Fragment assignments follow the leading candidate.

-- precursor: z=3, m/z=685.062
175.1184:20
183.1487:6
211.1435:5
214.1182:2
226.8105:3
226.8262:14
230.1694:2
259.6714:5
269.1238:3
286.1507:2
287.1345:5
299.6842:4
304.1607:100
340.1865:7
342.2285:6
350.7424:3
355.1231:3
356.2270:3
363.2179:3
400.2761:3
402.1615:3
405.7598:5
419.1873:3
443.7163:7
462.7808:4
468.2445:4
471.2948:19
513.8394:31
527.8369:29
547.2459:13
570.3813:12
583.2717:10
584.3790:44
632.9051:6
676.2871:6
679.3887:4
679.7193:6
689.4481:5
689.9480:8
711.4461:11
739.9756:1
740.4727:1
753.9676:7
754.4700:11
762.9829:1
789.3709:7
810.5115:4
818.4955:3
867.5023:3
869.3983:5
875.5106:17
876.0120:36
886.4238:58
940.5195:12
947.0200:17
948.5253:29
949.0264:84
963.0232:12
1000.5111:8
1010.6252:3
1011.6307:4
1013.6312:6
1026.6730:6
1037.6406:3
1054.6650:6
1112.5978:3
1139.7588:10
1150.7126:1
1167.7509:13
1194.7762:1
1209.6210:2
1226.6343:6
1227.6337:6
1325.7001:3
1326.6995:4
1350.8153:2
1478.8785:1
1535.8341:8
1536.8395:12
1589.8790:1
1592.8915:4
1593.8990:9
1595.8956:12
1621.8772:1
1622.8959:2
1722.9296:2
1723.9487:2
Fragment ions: 175.1184 y1 | 183.1487 int PI-CO | 211.1435 int PI | 214.1182 int VN | 259.6714 b2 2+ | 286.1507 y2-H2O | 287.1345 y2-NH3 | 299.6842 b3-NH3 2+ | 304.1607 y2 | 340.1865 int PLE | 356.2270 b4-NH3 2+ | 402.1615 y3-NH3 | 405.7598 b5-NH3 2+ | 419.1873 y3 | 443.7163 y7 2+ | 462.7808 b6-NH3 2+ | 468.2445 int PLEQ | 471.2948 b6 2+ | 527.8369 b7 2+ | 547.2459 y4 | 583.2717 int PLEQD | 584.3790 b8 2+ | 632.9051 b9 2+ | 676.2871 y5 | 679.3887 prec-NH3 3+ | 679.7193 prec-NH3 3+ isotope | 689.4481 b10 2+ | 711.4461 b4-NH3 | 753.9676 b11 2+ | 754.4700 b11 2+ isotope | 789.3709 y6 | 810.5115 b5-NH3 | 869.3983 y7-NH3 | 875.5106 b13 2+ | 876.0120 b13 2+ isotope | 886.4238 y7 | 1026.6730 a7 | 1037.6406 b7-NH3 | 1054.6650 b7 | 1112.5978 y9 | 1139.7588 a8 | 1167.7509 b8 | 1226.6343 y10 | 1227.6337 y10 isotope | 1325.7001 y11 | 1326.6995 y11 isotope | 1535.8341 y13 | 1536.8395 y13 isotope
Peptide call: (tmtpro)-GRPIVNLLPLEQDER (0.99)
Intensity explained: 64%
Cleavages seen: 12 of 14
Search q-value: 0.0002
Neutral mass: 2052.164 Da

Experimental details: Digestion of the proteins employed trypsin. For these measurements the instrument was Orbitrap Fusion Lumos.